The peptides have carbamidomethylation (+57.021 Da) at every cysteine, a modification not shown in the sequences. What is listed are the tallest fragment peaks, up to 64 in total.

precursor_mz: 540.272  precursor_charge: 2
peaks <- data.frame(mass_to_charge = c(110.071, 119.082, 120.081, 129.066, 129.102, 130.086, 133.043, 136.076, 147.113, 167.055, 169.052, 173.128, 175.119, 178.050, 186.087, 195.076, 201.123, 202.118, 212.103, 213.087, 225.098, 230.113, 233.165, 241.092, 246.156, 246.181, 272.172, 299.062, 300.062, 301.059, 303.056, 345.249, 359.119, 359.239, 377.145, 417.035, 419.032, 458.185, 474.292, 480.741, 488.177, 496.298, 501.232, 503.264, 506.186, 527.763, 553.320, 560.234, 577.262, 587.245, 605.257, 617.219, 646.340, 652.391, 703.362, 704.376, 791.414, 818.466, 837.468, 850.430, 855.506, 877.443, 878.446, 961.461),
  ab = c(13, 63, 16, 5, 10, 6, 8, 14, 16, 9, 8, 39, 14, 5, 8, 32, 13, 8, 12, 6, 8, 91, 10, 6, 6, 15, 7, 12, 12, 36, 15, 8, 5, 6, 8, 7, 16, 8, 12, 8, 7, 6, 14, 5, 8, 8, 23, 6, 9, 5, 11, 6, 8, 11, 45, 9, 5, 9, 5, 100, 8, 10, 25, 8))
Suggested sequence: TQFGGDEVVK (confidence 99%)
Mods: none
Molecular formula: C47H74N12O17
Calculated monoisotopic mass: 1078.5295 Da
From protein: Malate dehydrogenase (A0A0F7STL3)
Residues: 226-235
Protein's organism: Phaffia rhodozyma
Peak identities:
Imm-F: 120.081
y1-H2O: 129.102
y1-NH3: 130.086
y1: 147.113
a2: 202.118
b2-H2O: 212.103
b2-NH3: 213.087
b2: 230.113
y2: 246.181
y3: 345.249
int(GGDE): 359.119
int(FGGD): 377.145
y4: 474.292
y9-H2O²⁺: 480.741
y6: 646.340
y7: 703.362
y8: 850.430
y9-NH3: 961.461

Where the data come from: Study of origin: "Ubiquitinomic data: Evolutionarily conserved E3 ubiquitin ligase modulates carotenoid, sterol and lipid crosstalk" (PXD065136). Sample organism: Phaffia rhodozyma. The sample: strain: CBS 6938; genotype: wild type; material: cells; time: 12 h culture; extract: K-ε-GG ubiquitin remnant peptide enrichment. For digestion, trypsin was used. For these measurements the instrument was Q Exactive HF-X and fragmentation was done by HCD.